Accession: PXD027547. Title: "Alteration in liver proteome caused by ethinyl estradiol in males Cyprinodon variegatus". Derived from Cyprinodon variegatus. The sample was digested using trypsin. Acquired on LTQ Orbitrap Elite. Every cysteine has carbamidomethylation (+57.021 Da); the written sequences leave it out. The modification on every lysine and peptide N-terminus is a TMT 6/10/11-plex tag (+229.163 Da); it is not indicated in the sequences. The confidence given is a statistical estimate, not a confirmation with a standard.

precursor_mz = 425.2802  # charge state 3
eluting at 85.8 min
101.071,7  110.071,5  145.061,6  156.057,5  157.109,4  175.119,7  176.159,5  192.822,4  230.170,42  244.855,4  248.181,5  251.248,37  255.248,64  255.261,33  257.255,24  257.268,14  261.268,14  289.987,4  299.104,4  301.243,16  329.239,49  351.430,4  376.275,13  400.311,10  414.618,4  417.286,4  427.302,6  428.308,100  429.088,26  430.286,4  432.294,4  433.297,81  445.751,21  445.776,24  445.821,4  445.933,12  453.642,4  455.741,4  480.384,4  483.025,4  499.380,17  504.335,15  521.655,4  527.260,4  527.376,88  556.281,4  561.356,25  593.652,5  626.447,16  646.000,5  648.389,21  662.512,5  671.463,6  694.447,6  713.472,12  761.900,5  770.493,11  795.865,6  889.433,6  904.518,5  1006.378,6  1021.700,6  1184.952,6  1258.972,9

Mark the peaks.
ion	m/z
y1 +K	376.275
y2 +G	433.297
y3 +A	504.335
y4 +G	561.356
y5 +S	648.389
b1 +V	329.239
b2 +V	428.308
b3 +V	527.376
b4 +V	626.447
b5 +S	713.472
b6 +G	770.493
a1	301.243
a2	400.311
a3	499.380
int SG	145.061
tag ion	230.170

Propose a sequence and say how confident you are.
VVVVSGAGK (near certain, 99%)

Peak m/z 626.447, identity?
Ion: b4. m/z: 626.447. Corresponds to the first 4 residues (VVVV), charge 1+.